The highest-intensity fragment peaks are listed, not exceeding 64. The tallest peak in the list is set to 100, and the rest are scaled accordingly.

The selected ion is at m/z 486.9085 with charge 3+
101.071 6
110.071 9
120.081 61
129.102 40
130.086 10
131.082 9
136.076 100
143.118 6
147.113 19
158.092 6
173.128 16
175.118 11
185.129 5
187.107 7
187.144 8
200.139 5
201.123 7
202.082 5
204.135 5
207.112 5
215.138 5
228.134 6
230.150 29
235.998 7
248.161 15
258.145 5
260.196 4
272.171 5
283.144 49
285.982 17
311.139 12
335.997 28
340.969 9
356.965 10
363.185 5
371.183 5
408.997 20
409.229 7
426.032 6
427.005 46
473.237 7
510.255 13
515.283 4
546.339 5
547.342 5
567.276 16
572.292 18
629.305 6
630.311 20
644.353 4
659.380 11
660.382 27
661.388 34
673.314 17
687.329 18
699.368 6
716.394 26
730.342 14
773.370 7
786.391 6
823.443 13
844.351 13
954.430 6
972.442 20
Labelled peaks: immonium F (120.081), y1-18 (129.102), y1-17 (130.086), immonium Y (136.076), y1 (147.113), y2-18 (230.150), y2 (248.161), b5^2 (258.145), y3 (363.185), y4 (510.255), b5 (515.283), y5 (673.314), b6 (687.329), b7 (786.391)
Top candidate: KGETVD(cam)VYFDTK, probability 35%; alternatively KGE(cam)TVDVYFDTK, probability 30%; alternatively something else, probability 35%

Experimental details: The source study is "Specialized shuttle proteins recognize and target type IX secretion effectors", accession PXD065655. Origin (species): Flavobacterium johnsoniae. Recorded for this sample: strain: CJ1827 (streptomycin-resistant derivative of ATCC 17061); material: cell lysate; medium: Casitone Yeast Extract (CYE); extract: anti-GFP co-immunoprecipitation after DSSO cross-linking. Proteolysis was carried out with trypsin. What were the spectra measured on? Q Exactive Plus. Fragment peaks have been charge-reduced to 1+ wherever their charge could be determined.